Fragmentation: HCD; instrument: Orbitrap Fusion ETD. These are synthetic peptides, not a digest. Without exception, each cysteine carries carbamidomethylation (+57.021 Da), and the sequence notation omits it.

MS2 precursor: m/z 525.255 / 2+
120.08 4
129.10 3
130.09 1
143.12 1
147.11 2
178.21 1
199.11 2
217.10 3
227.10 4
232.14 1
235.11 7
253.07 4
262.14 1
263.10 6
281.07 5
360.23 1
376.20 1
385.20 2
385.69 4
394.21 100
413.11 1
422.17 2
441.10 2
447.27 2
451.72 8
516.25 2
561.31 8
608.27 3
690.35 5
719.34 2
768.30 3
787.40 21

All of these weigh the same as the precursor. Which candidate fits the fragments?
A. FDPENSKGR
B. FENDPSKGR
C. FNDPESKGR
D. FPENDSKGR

(A)
The b and y ions that match come to 9 for A, 4 for B, 4 for C and 4 for D.

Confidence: 0.99
Identified fragments: 120.08 is F immonium, 199.11 is int. PE-CO, 227.10 is int. PE, 232.14 is y2, 235.11 is a2, 263.10 is b2, 360.23 is y3, 385.20 is y7-H2O^2, 385.69 is y7-NH3^2, 394.21 is y7^2, 447.27 is y4, 451.72 is y8^2, 516.25 is prec-H2O^2, 561.31 is y5, 690.35 is y6, 787.40 is y7